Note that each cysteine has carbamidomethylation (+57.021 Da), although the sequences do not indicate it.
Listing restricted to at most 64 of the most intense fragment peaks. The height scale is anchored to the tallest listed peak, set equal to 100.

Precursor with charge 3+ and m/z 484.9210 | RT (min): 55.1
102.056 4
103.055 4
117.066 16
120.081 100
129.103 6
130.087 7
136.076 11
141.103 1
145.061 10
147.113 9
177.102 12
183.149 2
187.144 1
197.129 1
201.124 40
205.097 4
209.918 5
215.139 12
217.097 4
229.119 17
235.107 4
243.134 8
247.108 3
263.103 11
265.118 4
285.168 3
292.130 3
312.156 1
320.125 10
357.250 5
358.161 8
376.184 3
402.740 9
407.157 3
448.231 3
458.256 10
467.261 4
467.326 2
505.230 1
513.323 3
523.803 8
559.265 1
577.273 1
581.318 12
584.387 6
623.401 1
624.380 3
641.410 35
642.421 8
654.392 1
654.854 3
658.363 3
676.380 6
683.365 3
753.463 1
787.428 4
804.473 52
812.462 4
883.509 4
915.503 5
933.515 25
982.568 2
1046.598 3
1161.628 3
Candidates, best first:
  SGFDLEYGARPLK, 99%
Formula: C66H101N17O20
Monoisotopic mass: 1451.7409 Da
Error: +0.2 ppm
Share of listed intensity explained: 87%
Bond coverage: 10 of 12
Order not fixed by the main ion series: A9-R10, P11-L12
Peak assignments:
- E immonium, 102.056
- a2, 117.066
- F immonium, 120.081
- y1-H2O, 129.103
- y1-NH3, 130.087
- Y immonium, 136.076
- b2, 145.061
- y1, 147.113
- internal-GF-CO, 177.102
- internal-DL-CO, 201.124
- internal-GF, 205.097
- internal-LE-CO, 215.139
- internal-DL, 229.119
- internal-FD-CO, 235.107
- internal-LE, 243.134
- internal-FD, 263.103
- internal-GAR, 285.168
- b3, 292.130
- internal-GFD, 320.125
- y3, 357.250
- internal-DLE, 358.161
- internal-FDL, 376.184
- y7^2+, 402.740
- b4, 407.157
- internal-YGAR, 448.231
- y8-H2O^2+, 458.256
- y8^2+, 467.261
- internal-FDLE, 505.230
- y9^2+, 523.803
- y10^2+, 581.318
- y5, 584.387
- y6-NH3, 624.380
- y6, 641.410
- y11^2+, 654.854
- y12^2+, 683.365
- y7, 804.473
- y8-H2O, 915.503
- y8, 933.515
- y9, 1046.598
- y10, 1161.628

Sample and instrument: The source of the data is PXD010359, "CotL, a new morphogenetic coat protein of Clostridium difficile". The biological source of the sample is Clostridioides difficile 630. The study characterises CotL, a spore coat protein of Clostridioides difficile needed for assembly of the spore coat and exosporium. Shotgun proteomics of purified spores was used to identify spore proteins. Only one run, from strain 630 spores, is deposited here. Sample conditions: strain: 630; material: spores; extract: total spore proteins, urea 8 M. The digest was prepared with trypsin. MS/MS on Q Exactive HF, fragmentation by HCD.